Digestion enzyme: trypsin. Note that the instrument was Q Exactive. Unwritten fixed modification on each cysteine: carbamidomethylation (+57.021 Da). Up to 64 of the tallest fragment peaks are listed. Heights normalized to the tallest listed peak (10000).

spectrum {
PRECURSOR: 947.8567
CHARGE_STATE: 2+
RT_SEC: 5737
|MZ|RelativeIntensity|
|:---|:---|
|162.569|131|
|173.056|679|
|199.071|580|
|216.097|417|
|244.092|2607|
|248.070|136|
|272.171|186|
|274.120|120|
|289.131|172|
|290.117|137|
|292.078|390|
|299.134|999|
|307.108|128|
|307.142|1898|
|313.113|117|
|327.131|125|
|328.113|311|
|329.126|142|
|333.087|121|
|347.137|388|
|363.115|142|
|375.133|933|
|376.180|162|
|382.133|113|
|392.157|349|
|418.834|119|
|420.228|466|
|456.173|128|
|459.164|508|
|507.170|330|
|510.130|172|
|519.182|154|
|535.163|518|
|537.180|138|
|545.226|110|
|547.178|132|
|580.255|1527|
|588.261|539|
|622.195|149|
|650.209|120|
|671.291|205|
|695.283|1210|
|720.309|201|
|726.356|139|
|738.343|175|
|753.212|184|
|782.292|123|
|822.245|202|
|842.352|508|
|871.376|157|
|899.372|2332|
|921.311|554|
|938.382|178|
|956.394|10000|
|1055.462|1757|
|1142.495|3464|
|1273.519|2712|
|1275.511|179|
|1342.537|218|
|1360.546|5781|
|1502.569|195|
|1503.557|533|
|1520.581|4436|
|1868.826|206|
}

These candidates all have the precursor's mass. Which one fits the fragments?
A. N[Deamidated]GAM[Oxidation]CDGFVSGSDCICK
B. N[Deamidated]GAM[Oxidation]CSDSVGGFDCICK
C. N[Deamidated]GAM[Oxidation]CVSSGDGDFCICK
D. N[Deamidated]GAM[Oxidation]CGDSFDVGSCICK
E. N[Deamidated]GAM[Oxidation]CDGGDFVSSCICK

Which one? B, N[Deamidated]GAM[Oxidation]CSDSVGGFDCICK.

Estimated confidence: very high
Fragment matches: {"956.394": "y8", "1142.495": "y10", "244.092": "b3", "899.372": "y7", "307.142": "y2", "1055.462": "y9", "580.255": "y4", "695.283": "y5", "173.056": "b2", "921.311": "b9-H2O", "842.352": "y6", "420.228": "y3", "216.097": "a3", "822.245": "b8-H2O", "753.212": "b7", "938.382": "y8-H2O", "510.130": "internal M[Oxidation]CSD", "289.131": "y2-H2O", "290.117": "y2-NH3", "248.070": "internal CS", "327.131": "b4-CH4SO", "274.120": "internal CI"}